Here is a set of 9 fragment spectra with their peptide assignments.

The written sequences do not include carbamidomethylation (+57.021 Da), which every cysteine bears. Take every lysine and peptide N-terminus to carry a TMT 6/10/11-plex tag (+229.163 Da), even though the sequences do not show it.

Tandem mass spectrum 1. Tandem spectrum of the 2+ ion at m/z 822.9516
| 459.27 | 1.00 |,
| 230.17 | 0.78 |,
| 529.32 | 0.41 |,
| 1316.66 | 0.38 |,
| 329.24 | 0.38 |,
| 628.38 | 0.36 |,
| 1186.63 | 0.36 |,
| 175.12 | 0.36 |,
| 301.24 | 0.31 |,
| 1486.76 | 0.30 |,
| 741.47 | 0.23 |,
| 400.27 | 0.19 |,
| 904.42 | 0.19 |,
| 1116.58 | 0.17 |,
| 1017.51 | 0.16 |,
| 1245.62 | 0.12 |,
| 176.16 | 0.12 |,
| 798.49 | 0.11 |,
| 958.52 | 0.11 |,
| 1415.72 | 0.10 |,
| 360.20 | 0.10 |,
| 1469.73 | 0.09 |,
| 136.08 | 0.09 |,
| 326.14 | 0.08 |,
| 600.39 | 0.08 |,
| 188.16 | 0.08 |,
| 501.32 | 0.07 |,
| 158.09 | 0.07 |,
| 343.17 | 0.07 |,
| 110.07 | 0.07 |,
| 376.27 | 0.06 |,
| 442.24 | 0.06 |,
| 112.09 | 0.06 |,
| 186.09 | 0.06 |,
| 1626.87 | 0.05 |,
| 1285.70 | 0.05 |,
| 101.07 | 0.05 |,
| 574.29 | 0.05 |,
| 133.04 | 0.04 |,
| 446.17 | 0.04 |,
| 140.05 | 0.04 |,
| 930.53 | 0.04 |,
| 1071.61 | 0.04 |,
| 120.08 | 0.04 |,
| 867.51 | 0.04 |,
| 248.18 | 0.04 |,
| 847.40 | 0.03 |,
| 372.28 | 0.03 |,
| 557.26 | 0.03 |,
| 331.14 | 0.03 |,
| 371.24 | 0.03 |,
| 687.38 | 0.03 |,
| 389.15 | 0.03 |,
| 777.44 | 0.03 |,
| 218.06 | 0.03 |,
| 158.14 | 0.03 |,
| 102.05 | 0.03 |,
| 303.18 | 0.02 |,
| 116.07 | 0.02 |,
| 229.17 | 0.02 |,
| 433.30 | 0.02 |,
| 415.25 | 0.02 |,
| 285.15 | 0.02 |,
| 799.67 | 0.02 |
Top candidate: VAEVLGCIDVGQR (confidence 99%)
Chemical formula: C67[13C]4H122N19[15N]O22S; Error: +1.1 ppm; Bond coverage: 12 of 12; Source protein: Carboxylic ester hydrolase (NEMVEDRAFT_v1g239659, A7RNV3); Residues: 249-261
Fragment annotation: 459.27 y4, 230.17 whole tag, 529.32 b3, 1316.66 y12, 329.24 b1, 628.38 b4, 1186.63 b9, 175.12 y1, 301.24 a1, 741.47 b5, 400.27 b2, 904.42 y8, 1116.58 y10, 1017.51 y9, 1245.62 y11, 798.49 b6, 958.52 b7, 360.20 y3, 600.39 a4, 501.32 a3, 158.09 y1-NH3, 343.17 y3-NH3, 442.24 y4-NH3, 112.09 Imm-R-NH3, 186.09 GQ internal, 1285.70 b10, 101.07 Imm-Q, 574.29 y5, 133.04 Imm-C(cam), 446.17 GCID internal, 930.53 a7, 1071.61 b8, 847.40 y7, 372.28 a2, 557.26 y5-NH3, 331.14 LGC internal, 687.38 y6, 389.15 CID internal, 218.06 GC internal, 102.05 Imm-E, 303.18 y2, 285.15 VGQ internal

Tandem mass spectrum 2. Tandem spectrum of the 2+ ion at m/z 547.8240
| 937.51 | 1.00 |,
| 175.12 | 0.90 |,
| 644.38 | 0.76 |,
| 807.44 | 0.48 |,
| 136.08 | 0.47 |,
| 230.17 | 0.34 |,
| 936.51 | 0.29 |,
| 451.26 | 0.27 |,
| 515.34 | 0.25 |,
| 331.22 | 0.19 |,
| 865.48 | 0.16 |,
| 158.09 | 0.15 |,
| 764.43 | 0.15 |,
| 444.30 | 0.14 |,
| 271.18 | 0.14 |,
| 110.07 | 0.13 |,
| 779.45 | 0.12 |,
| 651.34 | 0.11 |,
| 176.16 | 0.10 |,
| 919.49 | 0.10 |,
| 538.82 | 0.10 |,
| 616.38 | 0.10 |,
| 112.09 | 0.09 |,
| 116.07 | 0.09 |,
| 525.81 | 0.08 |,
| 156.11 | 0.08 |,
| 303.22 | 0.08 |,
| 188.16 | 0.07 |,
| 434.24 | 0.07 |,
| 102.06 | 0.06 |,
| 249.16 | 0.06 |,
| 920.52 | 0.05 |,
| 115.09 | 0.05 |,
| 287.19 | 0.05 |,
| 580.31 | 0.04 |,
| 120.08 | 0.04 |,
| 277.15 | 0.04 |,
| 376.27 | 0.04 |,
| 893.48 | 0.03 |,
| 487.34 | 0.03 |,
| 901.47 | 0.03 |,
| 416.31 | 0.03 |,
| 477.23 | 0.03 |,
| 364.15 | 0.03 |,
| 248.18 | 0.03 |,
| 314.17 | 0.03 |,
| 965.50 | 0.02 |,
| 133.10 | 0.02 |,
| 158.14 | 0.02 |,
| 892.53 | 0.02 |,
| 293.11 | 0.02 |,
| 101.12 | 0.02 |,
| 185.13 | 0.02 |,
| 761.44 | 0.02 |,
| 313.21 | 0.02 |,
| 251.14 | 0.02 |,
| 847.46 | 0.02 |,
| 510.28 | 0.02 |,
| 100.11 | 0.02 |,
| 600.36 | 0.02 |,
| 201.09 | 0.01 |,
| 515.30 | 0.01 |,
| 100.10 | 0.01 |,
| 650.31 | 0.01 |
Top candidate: TLAEYLR (confidence 99%)
Chemical formula: C47[13C]4H84N11[15N]O14; Error: -0.0 ppm; Bond coverage: 6 of 6; Source protein: Proteasome subunit beta (NEMVEDRAFT_v1g193516, A7STW4); Residues: 87-93
Fragment annotation: 175.12 y1, 644.38 b4, 807.44 b5, 136.08 Imm-Y, 230.17 whole tag, 451.26 y3, 515.34 b3, 331.22 b1, 158.09 y1-NH3, 764.43 y6, 444.30 b2, 271.18 y2-NH3, 779.45 a5, 651.34 y5, 538.82 p-H2O 2+, 616.38 a4, 112.09 Imm-R-NH3, 303.22 a1, 434.24 y3-NH3, 102.06 Imm-E, 249.16 YL-CO internal, 920.52 b6, 580.31 y4, 277.15 YL internal, 487.34 a3, 416.31 a2, 477.23 LAEY internal, 364.15 AEY internal, 314.17 LAE internal, 892.53 a6, 293.11 EY internal, 185.13 LA internal, 201.09 AE internal

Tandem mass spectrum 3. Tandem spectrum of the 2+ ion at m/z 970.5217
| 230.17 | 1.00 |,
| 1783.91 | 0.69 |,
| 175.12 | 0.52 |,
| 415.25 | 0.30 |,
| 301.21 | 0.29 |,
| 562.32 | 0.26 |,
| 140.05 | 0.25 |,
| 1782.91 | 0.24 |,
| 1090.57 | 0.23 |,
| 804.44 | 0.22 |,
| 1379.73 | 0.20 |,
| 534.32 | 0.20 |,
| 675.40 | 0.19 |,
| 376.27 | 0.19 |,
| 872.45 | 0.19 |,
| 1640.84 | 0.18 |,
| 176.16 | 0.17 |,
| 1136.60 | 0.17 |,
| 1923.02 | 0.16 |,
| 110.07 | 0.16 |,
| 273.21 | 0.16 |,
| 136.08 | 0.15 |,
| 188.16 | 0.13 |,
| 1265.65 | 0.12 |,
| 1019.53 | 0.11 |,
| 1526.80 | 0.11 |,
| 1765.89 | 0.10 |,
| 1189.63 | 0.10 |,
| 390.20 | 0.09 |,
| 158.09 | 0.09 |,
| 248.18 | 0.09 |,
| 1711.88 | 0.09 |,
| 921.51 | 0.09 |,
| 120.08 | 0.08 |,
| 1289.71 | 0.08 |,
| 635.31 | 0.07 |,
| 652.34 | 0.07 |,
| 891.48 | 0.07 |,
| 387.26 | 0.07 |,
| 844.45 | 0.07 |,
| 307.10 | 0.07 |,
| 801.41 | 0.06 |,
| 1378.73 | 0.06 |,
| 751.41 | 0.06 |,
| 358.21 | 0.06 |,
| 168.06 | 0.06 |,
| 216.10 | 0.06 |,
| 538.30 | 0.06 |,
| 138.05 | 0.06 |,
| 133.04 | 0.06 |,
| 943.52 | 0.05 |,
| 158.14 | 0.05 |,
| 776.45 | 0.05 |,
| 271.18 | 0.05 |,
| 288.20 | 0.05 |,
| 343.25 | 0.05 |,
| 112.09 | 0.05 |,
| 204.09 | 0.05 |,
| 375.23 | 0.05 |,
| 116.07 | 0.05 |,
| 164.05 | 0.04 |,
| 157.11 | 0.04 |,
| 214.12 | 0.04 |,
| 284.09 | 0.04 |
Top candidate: ANFLESQAVVNYSLR (confidence 99%)
Chemical formula: C84[13C]4H139N22[15N]O26; Error: -4.0 ppm; Bond coverage: 14 of 14; Source protein: Aldehyde dehydrogenase domain-containing protein (NEMVEDRAFT_v1g89632, A7RQD4); Residues: 123-137
Fragment annotation: 230.17 whole tag, 175.12 y1, 415.25 b2, 301.21 b1, 562.32 b3, 1090.57 b8, 804.44 b5, 534.32 a3, 675.40 b4, 1136.60 y10, 273.21 a1, 136.08 Imm-Y, 1265.65 y11, 1019.53 b7, 1189.63 b9, 390.20 FLE internal, 158.09 y1-NH3, 921.51 y8, 120.08 Imm-F, 635.31 y5-NH3, 652.34 y5, 891.48 b6, 387.26 a2, 1378.73 y12, 751.41 y6, 358.21 y3-NH3, 216.10 SQ internal, 538.30 y4, 776.45 a5, 271.18 y2-NH3, 288.20 y2, 112.09 Imm-R-NH3, 375.23 y3, 157.11 y1-H2O, 214.12 VN internal

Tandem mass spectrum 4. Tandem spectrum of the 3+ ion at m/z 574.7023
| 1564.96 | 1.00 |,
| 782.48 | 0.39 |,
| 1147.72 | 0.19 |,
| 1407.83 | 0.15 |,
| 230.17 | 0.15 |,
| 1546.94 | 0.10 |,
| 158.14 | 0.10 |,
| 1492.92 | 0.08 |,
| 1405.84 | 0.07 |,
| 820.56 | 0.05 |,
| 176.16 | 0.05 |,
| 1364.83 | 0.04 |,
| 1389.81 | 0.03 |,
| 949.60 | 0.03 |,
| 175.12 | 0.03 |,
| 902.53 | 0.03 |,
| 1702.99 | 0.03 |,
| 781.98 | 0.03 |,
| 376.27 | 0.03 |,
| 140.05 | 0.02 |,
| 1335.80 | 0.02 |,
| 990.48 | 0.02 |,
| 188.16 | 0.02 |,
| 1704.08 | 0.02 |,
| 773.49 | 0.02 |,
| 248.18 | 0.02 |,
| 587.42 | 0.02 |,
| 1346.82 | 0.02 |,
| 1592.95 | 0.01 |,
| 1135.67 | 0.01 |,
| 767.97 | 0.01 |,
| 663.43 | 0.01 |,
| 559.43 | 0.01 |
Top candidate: KGEESKK (confidence 90%)
Chemical formula: C65[13C]16H140N14[15N]4O21; Error: -0.5 ppm; Bond coverage: 4 of 6
Fragment annotation: 230.17 whole tag, 820.56 y3, 949.60 y4, 902.53 b4, 376.27 y1, 773.49 b3, 587.42 b1, 1346.82 b6, 1135.67 y6, 559.43 a1

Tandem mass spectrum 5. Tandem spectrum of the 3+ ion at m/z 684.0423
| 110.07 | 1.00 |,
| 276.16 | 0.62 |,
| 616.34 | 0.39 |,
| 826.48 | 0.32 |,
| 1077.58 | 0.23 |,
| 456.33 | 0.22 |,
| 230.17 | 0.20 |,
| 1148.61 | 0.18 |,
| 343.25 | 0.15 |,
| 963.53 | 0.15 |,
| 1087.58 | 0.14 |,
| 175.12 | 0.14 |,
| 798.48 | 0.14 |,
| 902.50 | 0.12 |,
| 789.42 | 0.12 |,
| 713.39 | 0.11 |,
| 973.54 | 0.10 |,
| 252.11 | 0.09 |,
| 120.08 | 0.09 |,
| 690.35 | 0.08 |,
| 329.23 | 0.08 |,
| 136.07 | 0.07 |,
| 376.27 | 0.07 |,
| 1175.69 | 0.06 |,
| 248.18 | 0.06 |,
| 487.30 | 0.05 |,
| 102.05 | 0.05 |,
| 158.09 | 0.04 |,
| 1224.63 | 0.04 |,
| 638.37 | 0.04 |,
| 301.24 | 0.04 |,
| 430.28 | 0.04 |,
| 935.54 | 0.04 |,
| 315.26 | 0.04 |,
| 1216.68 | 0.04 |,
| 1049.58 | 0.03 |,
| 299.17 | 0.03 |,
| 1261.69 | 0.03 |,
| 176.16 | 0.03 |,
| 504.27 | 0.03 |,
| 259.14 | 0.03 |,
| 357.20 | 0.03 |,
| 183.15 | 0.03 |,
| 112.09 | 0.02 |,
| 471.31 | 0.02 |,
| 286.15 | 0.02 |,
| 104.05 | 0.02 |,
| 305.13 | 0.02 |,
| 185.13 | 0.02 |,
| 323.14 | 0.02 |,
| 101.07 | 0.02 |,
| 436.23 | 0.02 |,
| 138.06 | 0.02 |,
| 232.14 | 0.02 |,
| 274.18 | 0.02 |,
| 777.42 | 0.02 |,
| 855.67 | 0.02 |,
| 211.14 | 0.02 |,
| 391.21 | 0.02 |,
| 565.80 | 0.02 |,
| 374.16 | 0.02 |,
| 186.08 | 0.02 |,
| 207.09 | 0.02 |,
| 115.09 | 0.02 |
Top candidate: VTGEPLHNAIVWLDTR (confidence 99%)
Chemical formula: C90[13C]4H149N24[15N]O26; Error: -7.8 ppm; Bond coverage: 14 of 15
Fragment annotation: 110.07 Imm-H, 276.16 y2, 616.34 b4, 826.48 b6, 1077.58 b8, 230.17 whole tag, 1148.61 b9, 963.53 b7, 1087.58 y9, 175.12 y1, 798.48 a6, 902.50 y7, 789.42 y6, 713.39 b5, 973.54 y8, 252.11 HN internal, 690.35 y5, 329.23 b1, 487.30 b3, 102.05 Imm-E, 158.09 y1-NH3, 1224.63 y10, 301.24 a1, 430.28 b2, 935.54 a7, 1049.58 a8, 299.17 NAI internal, 1261.69 b10, 504.27 y4, 259.14 y2-NH3, 183.15 PL-CO internal, 112.09 Imm-R-NH3, 286.15 VW internal, 185.13 AI internal, 323.14 HNA internal, 436.23 LHNA internal, 211.14 PL internal, 565.80 b9-H2O 2+, 374.16 y3-NH3, 186.08 NA internal

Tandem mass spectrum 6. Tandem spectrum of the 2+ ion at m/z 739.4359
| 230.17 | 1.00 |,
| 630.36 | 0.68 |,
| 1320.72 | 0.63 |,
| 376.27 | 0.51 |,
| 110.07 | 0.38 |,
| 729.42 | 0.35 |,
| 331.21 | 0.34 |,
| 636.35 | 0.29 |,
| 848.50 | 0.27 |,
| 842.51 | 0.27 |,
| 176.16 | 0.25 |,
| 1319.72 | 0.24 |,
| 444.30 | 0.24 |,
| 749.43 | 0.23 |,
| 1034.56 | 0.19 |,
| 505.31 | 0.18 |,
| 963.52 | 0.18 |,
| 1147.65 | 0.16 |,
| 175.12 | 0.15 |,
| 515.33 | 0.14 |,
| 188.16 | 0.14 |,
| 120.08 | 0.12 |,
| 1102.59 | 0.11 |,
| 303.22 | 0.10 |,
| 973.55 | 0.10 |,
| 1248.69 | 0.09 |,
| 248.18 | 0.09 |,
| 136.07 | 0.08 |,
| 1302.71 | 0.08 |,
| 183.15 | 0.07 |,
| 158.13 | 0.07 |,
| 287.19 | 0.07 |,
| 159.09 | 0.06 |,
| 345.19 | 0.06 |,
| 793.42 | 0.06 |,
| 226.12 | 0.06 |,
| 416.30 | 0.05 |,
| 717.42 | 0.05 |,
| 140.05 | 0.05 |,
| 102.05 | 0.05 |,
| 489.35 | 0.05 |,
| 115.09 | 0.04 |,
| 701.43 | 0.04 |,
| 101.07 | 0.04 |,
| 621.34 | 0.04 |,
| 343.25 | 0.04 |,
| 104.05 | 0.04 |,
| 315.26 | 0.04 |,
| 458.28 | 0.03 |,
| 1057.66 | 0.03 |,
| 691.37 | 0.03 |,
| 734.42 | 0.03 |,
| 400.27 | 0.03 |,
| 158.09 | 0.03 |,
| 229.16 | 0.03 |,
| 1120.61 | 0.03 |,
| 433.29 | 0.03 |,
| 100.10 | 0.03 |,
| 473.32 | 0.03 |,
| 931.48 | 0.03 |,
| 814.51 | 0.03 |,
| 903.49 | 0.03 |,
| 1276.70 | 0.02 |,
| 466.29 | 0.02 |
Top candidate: TLADVIMEK (confidence 99%)
Chemical formula: C60[13C]8H118N12[15N]2O19S; Error: -3.7 ppm; Bond coverage: 8 of 8
Fragment annotation: 230.17 whole tag, 630.36 b4, 376.27 y1, 729.42 b5, 331.21 b1, 636.35 y3, 848.50 y5, 842.51 b6, 444.30 b2, 749.43 y4, 1034.56 y7, 505.31 y2, 963.52 y6, 1147.65 y8, 515.33 b3, 1102.59 b8, 303.22 a1, 973.55 b7, 416.30 a2, 102.05 Imm-E, 701.43 a5, 104.05 Imm-M, 814.51 a6

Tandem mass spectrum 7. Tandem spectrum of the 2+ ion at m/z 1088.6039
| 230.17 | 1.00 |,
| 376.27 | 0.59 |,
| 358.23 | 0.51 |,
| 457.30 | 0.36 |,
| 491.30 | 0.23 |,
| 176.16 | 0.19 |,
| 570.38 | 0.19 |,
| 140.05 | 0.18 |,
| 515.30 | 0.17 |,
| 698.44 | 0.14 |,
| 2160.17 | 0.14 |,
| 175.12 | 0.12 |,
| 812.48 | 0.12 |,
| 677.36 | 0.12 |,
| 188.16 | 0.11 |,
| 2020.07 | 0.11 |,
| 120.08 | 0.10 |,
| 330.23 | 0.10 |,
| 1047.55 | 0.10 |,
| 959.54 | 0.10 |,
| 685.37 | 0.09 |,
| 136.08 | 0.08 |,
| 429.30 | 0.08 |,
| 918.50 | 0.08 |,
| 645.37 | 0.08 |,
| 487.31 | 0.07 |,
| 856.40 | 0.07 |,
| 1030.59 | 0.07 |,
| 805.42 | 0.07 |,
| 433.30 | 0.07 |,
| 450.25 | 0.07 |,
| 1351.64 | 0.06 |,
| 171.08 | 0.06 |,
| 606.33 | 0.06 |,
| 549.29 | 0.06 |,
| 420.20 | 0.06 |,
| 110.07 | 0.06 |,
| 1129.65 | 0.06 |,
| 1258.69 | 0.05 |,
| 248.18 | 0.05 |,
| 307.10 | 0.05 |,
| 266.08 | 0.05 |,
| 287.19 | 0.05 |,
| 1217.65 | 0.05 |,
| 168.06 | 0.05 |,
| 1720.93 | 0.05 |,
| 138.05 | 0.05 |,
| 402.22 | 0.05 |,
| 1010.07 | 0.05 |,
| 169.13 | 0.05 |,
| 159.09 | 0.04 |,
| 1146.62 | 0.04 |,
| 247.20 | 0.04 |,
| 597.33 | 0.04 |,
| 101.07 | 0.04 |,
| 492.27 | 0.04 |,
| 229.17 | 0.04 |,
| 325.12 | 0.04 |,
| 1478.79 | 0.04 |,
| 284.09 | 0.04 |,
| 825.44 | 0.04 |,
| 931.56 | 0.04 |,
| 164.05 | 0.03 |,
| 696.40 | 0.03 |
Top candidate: QVLQNFAVEIQADDK (confidence 99%)
Chemical formula: C91[13C]8H160N22[15N]2O30; Error: -0.4 ppm; Bond coverage: 14 of 14; Source protein: Coactosin-like protein (NEMVEDRAFT_v1g170922, A7SI89); Residues: 105-119
Fragment annotation: 230.17 whole tag, 376.27 y1, 358.23 b1, 457.30 b2, 491.30 y2, 570.38 b3, 698.44 b4, 812.48 b5, 677.36 y4, 120.08 Imm-F, 330.23 a1, 1047.55 y7, 959.54 b6, 429.30 a2, 918.50 y6, 1030.59 b7, 805.42 y5, 606.33 y3, 1129.65 b8, 1258.69 b9, 1217.65 y9, 1146.62 y8, 101.07 Imm-Q

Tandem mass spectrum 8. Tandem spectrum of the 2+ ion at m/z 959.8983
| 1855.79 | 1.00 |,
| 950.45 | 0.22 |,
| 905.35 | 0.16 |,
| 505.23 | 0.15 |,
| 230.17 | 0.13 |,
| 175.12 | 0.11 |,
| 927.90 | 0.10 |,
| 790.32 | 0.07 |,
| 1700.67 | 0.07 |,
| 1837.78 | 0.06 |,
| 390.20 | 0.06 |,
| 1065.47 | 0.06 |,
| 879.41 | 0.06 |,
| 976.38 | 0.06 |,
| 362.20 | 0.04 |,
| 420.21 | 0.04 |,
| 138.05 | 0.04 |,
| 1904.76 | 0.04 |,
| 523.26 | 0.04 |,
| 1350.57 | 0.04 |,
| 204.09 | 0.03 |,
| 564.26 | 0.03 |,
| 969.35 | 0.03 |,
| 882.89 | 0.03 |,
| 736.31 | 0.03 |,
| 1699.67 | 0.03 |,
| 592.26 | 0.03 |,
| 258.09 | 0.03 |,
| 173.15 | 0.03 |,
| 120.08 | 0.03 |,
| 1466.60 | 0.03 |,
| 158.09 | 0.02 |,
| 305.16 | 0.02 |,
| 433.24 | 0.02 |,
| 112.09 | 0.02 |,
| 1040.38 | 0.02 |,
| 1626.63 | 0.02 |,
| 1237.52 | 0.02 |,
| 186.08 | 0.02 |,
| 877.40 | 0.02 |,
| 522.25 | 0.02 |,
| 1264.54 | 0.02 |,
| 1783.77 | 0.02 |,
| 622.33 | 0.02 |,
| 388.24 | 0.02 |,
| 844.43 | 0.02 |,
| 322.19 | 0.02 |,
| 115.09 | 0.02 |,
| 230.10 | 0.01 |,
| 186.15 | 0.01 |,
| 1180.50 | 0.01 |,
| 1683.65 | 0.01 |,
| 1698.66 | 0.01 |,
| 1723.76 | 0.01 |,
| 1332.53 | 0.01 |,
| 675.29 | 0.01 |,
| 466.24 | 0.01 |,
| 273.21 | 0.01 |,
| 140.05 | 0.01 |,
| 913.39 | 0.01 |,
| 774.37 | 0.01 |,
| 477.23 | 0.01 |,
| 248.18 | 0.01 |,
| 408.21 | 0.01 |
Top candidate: CDSM(ox)DDAPCVGGSFR (confidence 99%)
Chemical formula: C73[13C]4H120N21[15N]O29S3; Error: -2.0 ppm; Bond coverage: 12 of 14; Source protein: Lysozyme (NEMVEDRAFT_v1g242983, A7S5E7); Residues: 149-163
Fragment annotation: 950.45 y9, 905.35 b6-CH4SO, 505.23 b2, 230.17 whole tag, 175.12 y1, 927.90 p-CH4SO 2+, 790.32 b5-CH4SO, 390.20 b1, 1065.47 y10, 879.41 y8, 976.38 b7-CH4SO, 362.20 a1, 523.26 y5, 1350.57 y13-CH4SO, 564.26 a3, 969.35 b6, 592.26 b3, 120.08 Imm-F, 158.09 y1-NH3, 305.16 y2-NH3, 112.09 Imm-R-NH3, 1040.38 b7, 622.33 y6, 322.19 y2, 1180.50 y11, 1332.53 b10-CH4SO, 675.29 b4-CH4SO, 466.24 y4, 477.23 a2

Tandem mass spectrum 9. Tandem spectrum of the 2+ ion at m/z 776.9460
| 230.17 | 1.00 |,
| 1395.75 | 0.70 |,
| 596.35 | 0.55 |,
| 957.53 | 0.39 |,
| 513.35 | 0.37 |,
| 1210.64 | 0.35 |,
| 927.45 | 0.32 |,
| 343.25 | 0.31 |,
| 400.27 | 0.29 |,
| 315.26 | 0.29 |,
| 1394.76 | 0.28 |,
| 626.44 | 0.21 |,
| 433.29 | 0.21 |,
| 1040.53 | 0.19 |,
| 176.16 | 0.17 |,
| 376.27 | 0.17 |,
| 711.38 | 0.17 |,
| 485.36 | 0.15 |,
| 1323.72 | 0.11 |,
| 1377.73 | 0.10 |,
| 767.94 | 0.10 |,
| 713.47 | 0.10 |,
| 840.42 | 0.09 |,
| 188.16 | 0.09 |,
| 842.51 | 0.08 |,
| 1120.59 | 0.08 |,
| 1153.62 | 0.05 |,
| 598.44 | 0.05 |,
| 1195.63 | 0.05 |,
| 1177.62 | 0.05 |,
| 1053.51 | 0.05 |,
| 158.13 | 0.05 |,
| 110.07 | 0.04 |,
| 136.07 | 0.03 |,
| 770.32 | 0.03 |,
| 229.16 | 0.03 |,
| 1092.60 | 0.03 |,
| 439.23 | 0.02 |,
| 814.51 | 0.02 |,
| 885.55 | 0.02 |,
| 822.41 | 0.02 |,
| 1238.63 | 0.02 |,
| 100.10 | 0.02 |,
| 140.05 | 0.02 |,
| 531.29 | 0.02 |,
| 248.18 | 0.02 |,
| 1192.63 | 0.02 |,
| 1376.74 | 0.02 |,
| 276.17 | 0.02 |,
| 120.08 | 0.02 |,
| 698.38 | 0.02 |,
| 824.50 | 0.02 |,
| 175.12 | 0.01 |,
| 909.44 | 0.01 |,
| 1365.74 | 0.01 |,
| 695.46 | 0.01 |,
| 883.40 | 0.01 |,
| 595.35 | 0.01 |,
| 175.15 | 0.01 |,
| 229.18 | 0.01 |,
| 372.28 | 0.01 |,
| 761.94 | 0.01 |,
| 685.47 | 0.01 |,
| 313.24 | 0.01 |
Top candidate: IGLLSEDYGK (confidence 99%)
Chemical formula: C65[13C]8H119N13[15N]2O21; Error: -9.0 ppm; Bond coverage: 9 of 9; Source protein: Spectrin beta chain (NEMVEDRAFT_v1g165235, A7S1C0); Residues: 518-527
Fragment annotation: 230.17 whole tag, 596.35 y3, 957.53 b7, 513.35 b3, 1210.64 y9, 927.45 y6, 343.25 b1, 400.27 b2, 315.26 a1, 626.44 b4, 433.29 y2, 1040.53 y7, 376.27 y1, 711.38 y4, 485.36 a3, 767.94 p-H2O 2+, 713.47 b5, 840.42 y5, 842.51 b6, 1120.59 b8, 1153.62 y8, 598.44 a4, 1177.62 b9, 136.07 Imm-Y, 1092.60 a8, 814.51 a6, 822.41 y5-H2O, 1192.63 y9-H2O, 824.50 b6-H2O, 909.44 y6-H2O, 695.46 b5-H2O, 372.28 a2, 685.47 a5

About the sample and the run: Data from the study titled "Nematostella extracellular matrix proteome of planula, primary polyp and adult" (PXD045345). The biological material was derived from Nematostella vectensis. enzyme=trypsin. Spectrometer: Q Exactive.